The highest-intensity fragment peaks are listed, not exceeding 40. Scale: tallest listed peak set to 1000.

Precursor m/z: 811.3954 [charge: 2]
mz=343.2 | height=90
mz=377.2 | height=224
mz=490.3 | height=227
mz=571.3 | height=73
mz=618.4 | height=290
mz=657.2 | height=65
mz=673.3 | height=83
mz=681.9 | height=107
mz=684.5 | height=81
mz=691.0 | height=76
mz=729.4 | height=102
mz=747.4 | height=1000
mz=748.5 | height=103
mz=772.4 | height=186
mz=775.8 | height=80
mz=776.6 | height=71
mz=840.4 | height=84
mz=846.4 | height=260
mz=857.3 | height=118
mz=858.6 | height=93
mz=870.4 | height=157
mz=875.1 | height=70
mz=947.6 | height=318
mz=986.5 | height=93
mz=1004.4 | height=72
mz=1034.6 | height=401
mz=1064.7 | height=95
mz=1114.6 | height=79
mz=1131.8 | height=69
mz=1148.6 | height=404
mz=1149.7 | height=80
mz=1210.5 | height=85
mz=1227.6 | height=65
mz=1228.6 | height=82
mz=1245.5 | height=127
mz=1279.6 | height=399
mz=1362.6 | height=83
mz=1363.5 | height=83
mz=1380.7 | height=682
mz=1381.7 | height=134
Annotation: y3 +SDR (377.2), y4 +L (490.3), y5 +Q (618.4), y6 +E (747.4), y7 +V (846.4), y8 +T (947.6), y9 +S (1034.6), y10 +N (1148.6), y11 +M (1279.6), y12 +T (1380.7), y12++ (691.0), b3 +LQT (343.2), b7 (776.6), b9 +VE (1004.4), b11 +QL (1245.5), y6-H2O (729.4), y10-NH3 (1131.8), y12-H2O (1362.6), y12-H2O++ (681.9), b5-NH3 (571.3), b9-H2O (986.5), b10-H2O (1114.6), b11-H2O (1227.6), b11-NH3 (1228.6), y6 isotope (748.5), y10 isotope (1149.7), y12 isotope (1381.7)
Hits:
#1 LQTMNSTVEQLSDR - near certain
Neutral mass: 1620.776 Da
Order taken from the database: L1-Q2, S12-R14

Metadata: Material from Bacillus subtilis subsp. subtilis str. 168 was analysed. Sample conditions: strain: 168; material: cells; medium: LB; extract: anti-FLAG affinity pull-down, in-gel tryptic digest. The digesting enzyme was trypsin. MS/MS acquired on Q Exactive Plus. Fragment tolerance: 0.5 m/z.